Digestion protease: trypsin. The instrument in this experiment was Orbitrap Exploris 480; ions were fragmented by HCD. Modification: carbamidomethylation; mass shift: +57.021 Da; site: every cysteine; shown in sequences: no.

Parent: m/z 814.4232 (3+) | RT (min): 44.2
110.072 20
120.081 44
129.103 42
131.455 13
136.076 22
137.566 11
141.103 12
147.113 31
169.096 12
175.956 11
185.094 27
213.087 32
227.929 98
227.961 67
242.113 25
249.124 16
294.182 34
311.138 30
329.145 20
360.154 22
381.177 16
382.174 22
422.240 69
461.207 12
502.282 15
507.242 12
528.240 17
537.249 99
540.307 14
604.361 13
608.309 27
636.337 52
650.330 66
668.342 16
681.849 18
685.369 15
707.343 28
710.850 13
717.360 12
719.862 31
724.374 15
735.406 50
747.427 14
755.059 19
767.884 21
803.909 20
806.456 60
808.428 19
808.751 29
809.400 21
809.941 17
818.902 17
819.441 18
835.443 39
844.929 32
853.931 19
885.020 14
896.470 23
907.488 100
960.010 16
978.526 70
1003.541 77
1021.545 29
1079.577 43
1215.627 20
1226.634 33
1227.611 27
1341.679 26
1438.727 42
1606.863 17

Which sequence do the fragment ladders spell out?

The precursor ion at m/z 814.4232 carries charge 3+, so its neutral mass is 2440.248 Da.

y ions in order from the C-terminus, measured from water plus a proton (19.018):
y1 147.113: +128.095 = K
y2 294.182: +147.069 = F
y? 422.240: +128.058 = possibly Q, or A + G
y? 636.337: +214.097 = possibly D + V
y? 735.406: +99.069 = V
y? 806.456: +71.050 = A
y? 907.488: +101.032 = T
y? 978.526: +71.038 = A
y? 1079.577: +101.051 = T
y? 1226.634: +147.057 = F
y? 1341.679: +115.045 = D
y? 1438.727: +97.048 = P
Final y -> MH+: 1002.53 = a gap of unknown composition

In the b series, reading runs from the N-terminus and begins at a proton (1.007):
b2 185.094: +184.087 = possibly P + S
b3 242.113: +57.019 = G
b4 329.145: +87.032 = S
b6 537.249: +208.104 = possibly A + H
b7 650.330: +113.081 = L/I
b8 707.343: +57.013 = G
b9 835.443: +128.100 = K
b11 1003.541: +168.098 = possibly A + P
b13 1215.627: +212.086 = possibly D + P

Combined: [184.087]GS[208.104]LGK[168.098]PDFTATAV[214.097][128.058]FK. These steps give only the mass of each gap. Leu and Ile weigh the same, so both are written L.

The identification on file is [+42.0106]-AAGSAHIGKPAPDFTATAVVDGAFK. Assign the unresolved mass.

184.087 = [+42.0106]-AA (calculated 184.085)
208.104 = AH (calculated 208.096)
168.098 = PA (calculated 168.090)
214.097 = VD (calculated 214.095)
128.058 = GA (calculated 128.059)
Total: 2440.239 Da calculated, 2440.248 Da from the precursor.

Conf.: 99%
Matched peaks: immonium H = 110.072 | immonium F = 120.081 | y1-18 = 129.103 | internal-PA-28 = 141.103 | y1 = 147.113 | internal-PA = 169.096 | b2 = 185.094 | internal-PD = 213.087 | b3 = 242.113 | internal-FT = 249.124 | y2 = 294.182 | b4-18 = 311.138 | b4 = 329.145 | internal-PDF = 360.154 | internal-PAPD = 381.177 | b5-18 = 382.174 | y4 = 422.240 | internal-PDFT = 461.207 | b6 = 537.249 | b13^2+ = 608.309 | y6 = 636.337 | b7 = 650.330 | b14^2+ = 681.849 | b8 = 707.343 | y14-18^2+ = 710.850 | y14^2+ = 719.862 | y7 = 735.406 | b16^2+ = 767.884 | y16^2+ = 803.909 | y8 = 806.456 | precursor-18^3+ = 808.428 | precursor-17^3+ = 808.751 | b17-18^2+ = 809.400 | b9 = 835.443 | b18-18^2+ = 844.929 | b18^2+ = 853.931 | y18^2+ = 896.470 | y9 = 907.488 | y10 = 978.526 | b11 = 1003.541 | y20^2+ = 1021.545 | y11 = 1079.577 | b13 = 1215.627 | y12 = 1226.634 | y13 = 1341.679 | y14 = 1438.727